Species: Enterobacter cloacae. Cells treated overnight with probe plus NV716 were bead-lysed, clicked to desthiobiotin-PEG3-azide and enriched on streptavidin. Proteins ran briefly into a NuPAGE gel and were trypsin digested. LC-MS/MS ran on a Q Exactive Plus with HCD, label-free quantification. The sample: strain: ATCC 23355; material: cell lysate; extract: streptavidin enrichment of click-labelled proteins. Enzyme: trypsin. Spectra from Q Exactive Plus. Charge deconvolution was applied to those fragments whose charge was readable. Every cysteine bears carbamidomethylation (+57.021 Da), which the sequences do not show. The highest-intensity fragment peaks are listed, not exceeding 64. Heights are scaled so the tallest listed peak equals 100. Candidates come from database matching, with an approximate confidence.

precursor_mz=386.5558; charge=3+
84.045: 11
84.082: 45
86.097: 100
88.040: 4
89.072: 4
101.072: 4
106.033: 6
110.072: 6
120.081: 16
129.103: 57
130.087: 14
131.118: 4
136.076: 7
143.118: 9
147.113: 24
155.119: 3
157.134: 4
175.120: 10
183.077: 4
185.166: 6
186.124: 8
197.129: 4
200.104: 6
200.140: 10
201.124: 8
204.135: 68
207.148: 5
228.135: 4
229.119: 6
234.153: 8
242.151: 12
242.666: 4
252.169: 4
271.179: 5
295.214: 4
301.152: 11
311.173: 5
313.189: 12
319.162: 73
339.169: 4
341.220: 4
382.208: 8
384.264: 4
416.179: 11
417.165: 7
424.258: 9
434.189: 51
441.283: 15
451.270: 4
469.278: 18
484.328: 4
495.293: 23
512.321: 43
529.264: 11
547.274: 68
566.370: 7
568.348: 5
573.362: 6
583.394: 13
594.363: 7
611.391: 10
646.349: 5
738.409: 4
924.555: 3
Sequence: AKLQAVLDN[+0.9840]GK
Confidence: very high
Modified residues: deamidation on N9
Chemical formula: C50H88N14O17
Theoretical neutral mass: 1156.6452 Da
Matched intensity: 80%
Backbone bonds with an ion: 8 of 10
Measured neutral mass: 1156.646 Da
Residues whose order the peaks leave open: A1-K2, L3-Q4
Peak identities:
86.097: immonium L/I
319.162: y3+
204.135: y2+
547.274: y5+
129.103: y1-H2O+
434.189: y4+
84.082: immonium K-NH3
512.321: b5+
147.113: y1+
495.293: b5-NH3+
441.283: b4+
130.087: y1-NH3+
583.394: a6+
313.189: int. LQA
242.151: int. LQ
301.152: y3-H2O+
416.179: y4-H2O+
529.264: y5-H2O+
84.045: immonium Q-NH3
611.391: b6+
200.140: b2+
424.258: b4-NH3+
201.124: int. LD-CO
186.124: y2-H2O+
594.363: b6-NH3+
417.165: y4-NH3+
200.104: int. QA
229.119: int. LD
646.349: y6+
484.328: a5+
101.072: immonium Q
88.040: immonium D
295.214: b3-H2O+